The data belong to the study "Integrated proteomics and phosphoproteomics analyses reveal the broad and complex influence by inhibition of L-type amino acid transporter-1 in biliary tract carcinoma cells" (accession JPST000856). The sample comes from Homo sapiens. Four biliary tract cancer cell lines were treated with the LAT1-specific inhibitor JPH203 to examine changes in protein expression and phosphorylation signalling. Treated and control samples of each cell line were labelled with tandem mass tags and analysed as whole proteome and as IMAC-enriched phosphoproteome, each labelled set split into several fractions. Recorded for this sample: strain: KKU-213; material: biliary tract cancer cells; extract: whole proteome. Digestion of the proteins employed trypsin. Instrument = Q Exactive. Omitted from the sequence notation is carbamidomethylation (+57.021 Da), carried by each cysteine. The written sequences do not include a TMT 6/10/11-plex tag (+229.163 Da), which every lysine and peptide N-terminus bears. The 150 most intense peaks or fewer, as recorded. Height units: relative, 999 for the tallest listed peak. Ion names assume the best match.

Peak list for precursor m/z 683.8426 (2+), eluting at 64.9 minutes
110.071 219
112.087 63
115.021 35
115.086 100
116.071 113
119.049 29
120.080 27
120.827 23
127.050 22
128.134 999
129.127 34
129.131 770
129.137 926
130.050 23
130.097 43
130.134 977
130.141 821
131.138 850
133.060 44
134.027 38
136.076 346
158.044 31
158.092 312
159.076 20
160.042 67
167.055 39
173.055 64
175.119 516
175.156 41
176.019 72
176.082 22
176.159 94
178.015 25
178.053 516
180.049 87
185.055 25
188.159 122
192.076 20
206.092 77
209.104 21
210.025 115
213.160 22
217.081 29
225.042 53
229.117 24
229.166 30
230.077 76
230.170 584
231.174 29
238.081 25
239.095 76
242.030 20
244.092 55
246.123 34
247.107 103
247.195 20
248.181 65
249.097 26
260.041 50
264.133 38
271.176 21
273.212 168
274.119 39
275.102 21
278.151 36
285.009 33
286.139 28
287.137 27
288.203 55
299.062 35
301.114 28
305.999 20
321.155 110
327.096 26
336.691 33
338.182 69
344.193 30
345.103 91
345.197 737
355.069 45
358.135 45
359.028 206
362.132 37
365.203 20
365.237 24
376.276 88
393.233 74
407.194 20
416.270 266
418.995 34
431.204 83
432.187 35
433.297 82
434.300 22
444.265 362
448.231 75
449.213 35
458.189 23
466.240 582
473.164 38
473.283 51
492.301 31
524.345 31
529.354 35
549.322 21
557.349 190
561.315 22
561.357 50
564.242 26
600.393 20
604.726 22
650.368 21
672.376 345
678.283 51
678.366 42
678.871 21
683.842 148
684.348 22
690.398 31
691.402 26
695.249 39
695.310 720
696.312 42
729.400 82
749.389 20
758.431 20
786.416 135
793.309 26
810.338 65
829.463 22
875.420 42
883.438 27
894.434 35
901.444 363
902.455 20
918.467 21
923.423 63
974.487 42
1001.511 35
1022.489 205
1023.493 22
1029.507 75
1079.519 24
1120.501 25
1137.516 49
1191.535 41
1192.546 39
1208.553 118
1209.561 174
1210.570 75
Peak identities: {"112.087": "immonium R-NH3", "128.134": "reporter ion", "129.127": "reporter ion", "129.131": "reporter ion", "129.137": "reporter ion", "130.134": "reporter ion", "130.141": "reporter ion", "131.138": "reporter ion", "136.076": "immonium Y", "158.092": "y1-NH3+", "173.055": "int(DG)", "175.119": "y1+", "213.160": "int(VI)", "229.117": "int(ID)", "230.077": "int(DGG)", "230.170": "intact tag", "231.174": "intact tag isotope", "244.092": "int(DQ)", "286.139": "int(IDG)", "301.114": "int(GDQ)", "321.155": "y2-NH3+", "338.182": "y2+", "345.103": "int(DGGD)", "345.197": "b1+", "358.135": "int(GGDQ)", "416.270": "a2+", "444.265": "b2+", "448.231": "y3-H2O+", "449.213": "y3-NH3+", "466.240": "y3+", "529.354": "a3+", "557.349": "b3+", "564.242": "y4-NH3+", "672.376": "b4+", "678.283": "y6-NH3+", "683.842": "precursor++", "684.348": "precursor++ isotope", "695.310": "y6+", "696.312": "y6+ isotope", "729.400": "b5+", "786.416": "b6+", "793.309": "y7-NH3+", "810.338": "y7+", "883.438": "b7-H2O+", "901.444": "b7+", "902.455": "b7+ isotope", "923.423": "y8+", "1001.511": "a8+", "1022.489": "y9+", "1023.493": "y9+ isotope", "1029.507": "b8+"}
Ranking:
#1 DVIDGGDQYR | 99%
Organism: Homo sapiens
Measured neutral mass: 1365.671 Da
Order not fixed by the main ion series: none
Another precursor seems to contribute: YVGESEANIR/2 at m/z 683.86, with y2+ 288.203, y4+ 473.283, b2+ 492.301, b3+ 549.322, b4+ 678.366, y8+ 875.420, b6+ 894.434, y9+ 974.487, b8+ 1079.519